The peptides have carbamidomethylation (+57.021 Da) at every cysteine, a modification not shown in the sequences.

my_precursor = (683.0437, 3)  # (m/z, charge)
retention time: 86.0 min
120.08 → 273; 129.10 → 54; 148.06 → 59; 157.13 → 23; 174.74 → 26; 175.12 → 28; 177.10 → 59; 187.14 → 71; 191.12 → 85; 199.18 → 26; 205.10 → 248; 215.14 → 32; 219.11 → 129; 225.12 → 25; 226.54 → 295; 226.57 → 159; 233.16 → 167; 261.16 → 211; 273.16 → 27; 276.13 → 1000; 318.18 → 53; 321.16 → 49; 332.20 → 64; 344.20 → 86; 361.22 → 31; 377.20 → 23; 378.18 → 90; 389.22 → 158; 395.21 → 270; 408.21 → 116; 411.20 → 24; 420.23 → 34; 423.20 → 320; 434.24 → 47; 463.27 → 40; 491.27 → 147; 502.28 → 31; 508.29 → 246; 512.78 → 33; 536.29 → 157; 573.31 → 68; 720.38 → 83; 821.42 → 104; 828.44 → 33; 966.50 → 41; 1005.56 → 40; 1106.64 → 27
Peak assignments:
| m/z | ion |
|---|---|
| 175.12 | y1 +R |
| 502.28 | y5 |
| 573.31 | y6 +A |
| 720.38 | y7 +F |
| 821.42 | y8 +T |
| 1005.56 | y10 +AL |
| 215.14 | b2 +TI |
| 828.44 | b7 |
| 512.78 | b9-H2O(2+) |
| 187.14 | a2 |
| 120.08 | Imm-F |
Call: TIEKENLLTALTFAANAAR, probability 0.90
Modifications: none | Monoisotopic mass: 2046.1110 Da | Error: -0.8 ppm | Cleavages seen: 8 of 18 | Order not fixed by the main ion series: T1-I2, E3-L7, L8-T9, A10-L11, A15-A18

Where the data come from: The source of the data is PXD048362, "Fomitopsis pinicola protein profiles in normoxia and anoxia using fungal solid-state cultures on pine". Sample origin: Fomitopsis pinicola. The peptides result from digestion with trypsin. Data were collected on Orbitrap Exploris 480.